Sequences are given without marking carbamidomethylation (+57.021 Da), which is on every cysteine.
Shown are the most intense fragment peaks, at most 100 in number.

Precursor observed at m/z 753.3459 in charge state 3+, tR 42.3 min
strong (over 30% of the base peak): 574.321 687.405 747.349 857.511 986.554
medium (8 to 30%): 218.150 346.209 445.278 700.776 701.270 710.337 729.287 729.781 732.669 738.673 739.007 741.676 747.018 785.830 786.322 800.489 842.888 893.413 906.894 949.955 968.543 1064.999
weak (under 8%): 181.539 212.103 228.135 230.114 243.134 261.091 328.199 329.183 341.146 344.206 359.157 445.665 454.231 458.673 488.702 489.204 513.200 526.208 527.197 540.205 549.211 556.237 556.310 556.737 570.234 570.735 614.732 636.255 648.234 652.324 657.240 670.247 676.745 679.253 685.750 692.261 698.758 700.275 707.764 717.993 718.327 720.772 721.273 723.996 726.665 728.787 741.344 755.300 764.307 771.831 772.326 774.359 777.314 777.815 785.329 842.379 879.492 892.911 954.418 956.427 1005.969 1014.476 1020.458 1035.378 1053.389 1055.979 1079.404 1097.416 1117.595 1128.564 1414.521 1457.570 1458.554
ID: GATELTHEDYMEGILEVQAK and an aluminium ion in place of three protons (+23.958 Da), position not fixed by the fragments [fairly confident]
Source protein: 26S proteasome regulatory subunit 6A (PSMC3, P17980); Species: Homo sapiens; Neutral mass: 2257.016 Da
Labelled peaks: 212.103 [b3-H2O], 218.150 [y2], 228.135 [internal-VQ], 230.114 [b3], 243.134 [internal-EL], 261.091 [internal-ME], 328.199 [y3-H2O], 329.183 [y3-NH3], 341.146 [b4-H2O], 344.206 [y6 2+], 346.209 [y3], 359.157 [b4], 445.278 [y4], 454.231 [b5-H2O], 556.310 [y5-H2O], 574.321 [y5], 687.405 [y6], 692.261 [b12-H2O 2+], 701.270 [b12 2+], 720.772 [b13-H2O 2+], 721.273 [b13-H2O 2+ 13C], 729.781 [b13 2+], 747.349 [precursor-H2O 3+], 777.314 [b14-H2O 2+], 777.815 [b14-H2O 2+ 13C], 786.322 [b14 2+], 800.489 [y7], 857.511 [y8], 968.543 [y9-H2O], 986.554 [y9], 1117.595 [y10], 1458.554 [b13]

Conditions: Taxon: Homo sapiens. Proteins were cut into peptides with trypsin. Data were collected on Orbitrap Eclipse.